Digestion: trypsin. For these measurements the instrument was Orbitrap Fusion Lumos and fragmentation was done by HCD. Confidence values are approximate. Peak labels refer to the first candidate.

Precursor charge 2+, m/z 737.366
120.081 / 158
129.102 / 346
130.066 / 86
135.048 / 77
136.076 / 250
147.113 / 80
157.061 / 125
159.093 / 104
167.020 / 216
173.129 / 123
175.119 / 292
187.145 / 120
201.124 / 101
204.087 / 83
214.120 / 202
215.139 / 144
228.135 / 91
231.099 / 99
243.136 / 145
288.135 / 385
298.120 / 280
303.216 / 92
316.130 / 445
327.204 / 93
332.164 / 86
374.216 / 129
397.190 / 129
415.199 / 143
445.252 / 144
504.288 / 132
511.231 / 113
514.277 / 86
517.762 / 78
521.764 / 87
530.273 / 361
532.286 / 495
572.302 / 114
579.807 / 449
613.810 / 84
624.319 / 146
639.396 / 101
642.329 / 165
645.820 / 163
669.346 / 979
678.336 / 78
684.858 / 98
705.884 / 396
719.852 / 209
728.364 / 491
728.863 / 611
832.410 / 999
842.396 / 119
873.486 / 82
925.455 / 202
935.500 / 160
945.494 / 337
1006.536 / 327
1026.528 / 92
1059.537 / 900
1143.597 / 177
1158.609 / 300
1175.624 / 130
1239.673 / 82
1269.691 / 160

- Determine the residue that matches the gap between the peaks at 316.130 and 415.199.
  That is a gap of 99.069, so it matches valine (V) (residue mass 99.068).

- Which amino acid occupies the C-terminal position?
  R = arginine.

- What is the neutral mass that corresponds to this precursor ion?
  Result 1472.717 Da; calc: (m/z − 1.00728) × 2.

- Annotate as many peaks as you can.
  832.41 [y_8] | 669.35 [y_7] | 1059.54 [y_10] | 728.86 [precursor-H2O 2+ isotope] | 532.29 [y_6] | 728.36 [precursor-H2O 2+] | 579.81 [y_11 2+] | 316.13 [b_2] | 288.14 [a_2] | 530.27 [y_10 2+] | 945.49 [y_9] | 1158.61 [y_11] | 175.12 [y_1] | 298.12 [b_2-H2O] | 136.08 [imm(Y)] | 214.12 [internal VN] | 642.33 [b_5] | 624.32 [b_5-H2O] | 445.25 [y_5] | 415.20 [b_3] | 397.19 [b_3-H2O] | 374.22 [y_4] | 511.23 [b_4-H2O] | 159.09 [imm(W)] | 327.20 [internal VNL] | 228.14 [internal NL] | 521.76 [y_10-NH3 2+] | 514.28 [y_6-H2O]

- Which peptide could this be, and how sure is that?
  {"EWVNLYHSAAAGR": "99%"}

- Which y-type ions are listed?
  y1, y4, y5, y6, y7, y8, y9, y10 and y11.